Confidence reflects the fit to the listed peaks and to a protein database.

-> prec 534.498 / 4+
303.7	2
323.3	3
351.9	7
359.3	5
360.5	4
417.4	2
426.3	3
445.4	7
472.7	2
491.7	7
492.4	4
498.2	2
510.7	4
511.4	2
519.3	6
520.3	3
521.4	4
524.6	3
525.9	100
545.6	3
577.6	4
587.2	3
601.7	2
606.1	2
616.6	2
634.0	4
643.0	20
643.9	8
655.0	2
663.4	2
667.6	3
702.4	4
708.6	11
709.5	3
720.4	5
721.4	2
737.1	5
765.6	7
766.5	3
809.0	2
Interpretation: EKEC(+57.02)VSHLIGMMGGSC(+57.02)ALR
Est. probability: 99%
Mods: carbamidomethylation on C4 and carbamidomethylation on C16; Formula: C86H147N27O28S4; Theoretical neutral mass: 2133.9792 Da; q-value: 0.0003; From protein: malate dehydrogenase (NADP(+)) (NADP-mdh, Q9FNS5); Protein's organism: Chlamydomonas reinhardtii; Order not fixed by the main ion series: E1-M11, G14-S15, C16-R19
Annotated peaks:
m/z 519.3: y4
m/z 643.0: b11++
m/z 663.4: y6
m/z 708.6: b12++
m/z 720.4: y7
m/z 721.4: y7 M+1

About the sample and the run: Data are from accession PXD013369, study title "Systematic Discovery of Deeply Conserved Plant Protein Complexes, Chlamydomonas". This sample is of Chlamydomonas reinhardtii origin. Conditions of this sample: run type: fraction series; strain: UTEX 2337 (cell wall-less); material: whole cells; extract: nuclear extract (CelLytic PN kit); method: size exclusion fractionation (BioSep-SEC-s4000), Orbitrap Fusion; fraction: 34. Peptides were produced with trypsin as the protease. The fragment scans are low resolution (about ±0.5 m/z).